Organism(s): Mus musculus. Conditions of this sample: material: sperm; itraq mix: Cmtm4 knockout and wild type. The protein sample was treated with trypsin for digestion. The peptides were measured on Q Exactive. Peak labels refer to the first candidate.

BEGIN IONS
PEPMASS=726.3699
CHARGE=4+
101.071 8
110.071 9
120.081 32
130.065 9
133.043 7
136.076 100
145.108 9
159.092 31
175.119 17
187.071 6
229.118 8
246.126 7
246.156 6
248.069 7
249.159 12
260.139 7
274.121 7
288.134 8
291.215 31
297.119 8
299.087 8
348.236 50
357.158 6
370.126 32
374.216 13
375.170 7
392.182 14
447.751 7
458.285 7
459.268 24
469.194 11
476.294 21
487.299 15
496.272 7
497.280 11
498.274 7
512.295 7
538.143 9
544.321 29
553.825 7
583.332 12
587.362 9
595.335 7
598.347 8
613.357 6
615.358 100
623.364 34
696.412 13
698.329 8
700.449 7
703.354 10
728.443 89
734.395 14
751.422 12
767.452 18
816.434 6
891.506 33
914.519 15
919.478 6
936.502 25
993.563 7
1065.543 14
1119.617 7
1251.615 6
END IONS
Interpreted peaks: 101.071 -> Q immonium, 120.081 -> F immonium, 133.043 -> C(cam) immonium, 136.076 -> Y immonium, 145.108 -> whole tag, 159.092 -> W immonium, 187.071 -> internal-DA, 229.118 -> internal-ID, 246.126 -> internal-C[+57.0215]L-CO, 246.156 -> b1, 248.069 -> internal-SC[+57.0215], 260.139 -> internal-TW-CO, 274.121 -> internal-C[+57.0215]L, 288.134 -> internal-TW, 291.215 -> y1, 348.236 -> y2, 357.158 -> internal-C[+57.0215]LT-H2O, 374.216 -> b2, 375.170 -> internal-C[+57.0215]LT, 392.182 -> internal-YID, 458.285 -> y3-H2O, 459.268 -> y3-NH3, 476.294 -> y3, 487.299 -> b3, 544.321 -> b4, 587.362 -> a5, 615.358 -> b5, 623.364 -> y4, 700.449 -> a6, 728.443 -> b6, 734.395 -> y5-NH3, 751.422 -> y5, 891.506 -> b7, 919.478 -> y7-NH3, 936.502 -> y7, 1065.543 -> y8, 1119.617 -> b9, 1251.615 -> y9
Possible identities:
- [+144.1021]-TQLGAIYIDASC[+57.0215]LTWEGQQFQGK[+144.1021] (confidence 0.99)
Error: -2.4 ppm; Precursor neutral mass: 2901.450 Da; Order not shown by the fragments: I8-D9, A10-T14, G17-Q18